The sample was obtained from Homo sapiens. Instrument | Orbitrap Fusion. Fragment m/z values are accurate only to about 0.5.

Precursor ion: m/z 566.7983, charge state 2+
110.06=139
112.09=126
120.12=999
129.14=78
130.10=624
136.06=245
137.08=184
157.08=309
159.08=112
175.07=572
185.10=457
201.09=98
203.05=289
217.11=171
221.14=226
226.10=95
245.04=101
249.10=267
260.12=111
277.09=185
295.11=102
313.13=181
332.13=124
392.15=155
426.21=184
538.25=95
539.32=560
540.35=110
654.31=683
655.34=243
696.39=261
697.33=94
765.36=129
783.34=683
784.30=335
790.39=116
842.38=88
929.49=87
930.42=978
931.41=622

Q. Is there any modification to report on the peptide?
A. Yes. To be listed: a heavy SILAC label on R9.

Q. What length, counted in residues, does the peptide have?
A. Length: 9 residues.

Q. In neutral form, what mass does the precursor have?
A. By the relation M = (m/z − 1.00728) × 2, M is 1131.582 Da.

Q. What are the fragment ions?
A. 185.10 -> y1 +R(+10), 313.13 -> y2 +Q, 426.21 -> y3 +I, 539.32 -> y4 +L, 654.31 -> y5 +D, 783.34 -> y6 +E, 392.15 -> y6²⁺, 930.42 -> y7 +F, 203.05 -> b2 +TT, 295.11 -> y2-H2O, 765.36 -> y6-H2O, 332.13 -> b3-H2O, 175.07 -> a2, 120.12 -> immonium F, 540.35 -> y4 isotope, 655.34 -> y5 isotope, 784.30 -> y6 isotope, 931.41 -> y7 isotope

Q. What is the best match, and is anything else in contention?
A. TTFEDLIQR(+10) (0.99)

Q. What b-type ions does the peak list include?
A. b2.

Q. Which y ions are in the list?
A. y1, y2, y3, y4, y5, y6 and y7.

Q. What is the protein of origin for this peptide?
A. Protein transport protein Sec31A (SEC31A, O94979), residues 1121 to 1129.